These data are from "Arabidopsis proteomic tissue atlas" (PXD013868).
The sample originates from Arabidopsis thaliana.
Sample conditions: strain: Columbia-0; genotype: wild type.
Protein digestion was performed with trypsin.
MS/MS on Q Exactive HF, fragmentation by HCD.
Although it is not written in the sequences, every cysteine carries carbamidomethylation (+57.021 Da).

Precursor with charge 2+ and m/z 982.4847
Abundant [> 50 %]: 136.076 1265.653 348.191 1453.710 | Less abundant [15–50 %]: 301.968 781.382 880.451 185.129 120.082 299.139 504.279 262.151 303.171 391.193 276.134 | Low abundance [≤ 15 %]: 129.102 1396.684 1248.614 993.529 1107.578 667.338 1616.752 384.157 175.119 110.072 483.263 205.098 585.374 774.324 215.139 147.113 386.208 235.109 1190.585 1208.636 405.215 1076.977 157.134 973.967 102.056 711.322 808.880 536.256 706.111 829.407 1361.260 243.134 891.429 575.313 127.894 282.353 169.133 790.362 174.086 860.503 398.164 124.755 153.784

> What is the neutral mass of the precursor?
It is 1962.955 Da, since (m/z − 1.00728) × 2 gives that value.

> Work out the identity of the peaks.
{"102.06": "immonium E", "136.08": "immonium Y", "157.13": "a2+", "175.12": "y1+", "185.13": "b2+", "215.14": "internal-LE-CO", "235.11": "internal-AY", "243.13": "internal-LE", "262.15": "y2+", "348.19": "b3+", "384.16": "internal-YYG", "391.19": "y3+", "504.28": "y4+", "667.34": "y5+", "781.38": "y6+", "808.88": "y14++", "880.45": "y7+", "973.97": "precursor-NH3++", "993.53": "y8+", "1107.58": "y9+", "1208.64": "y10+", "1248.61": "y11-NH3+", "1265.65": "y11+", "1396.68": "y12+", "1453.71": "y13+", "1616.75": "y14+"}

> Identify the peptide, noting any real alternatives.
LAYYGMGTNLVNYLESR (99%)

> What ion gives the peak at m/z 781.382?
mz=781.382; ion=y6+; description=the last 6 residues (NYLESR), charge 1+

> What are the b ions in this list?
b2 and b3.

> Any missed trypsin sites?
Zero.

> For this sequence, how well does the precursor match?
The m/z calculates to 982.4828, so the error is +2.0 ppm.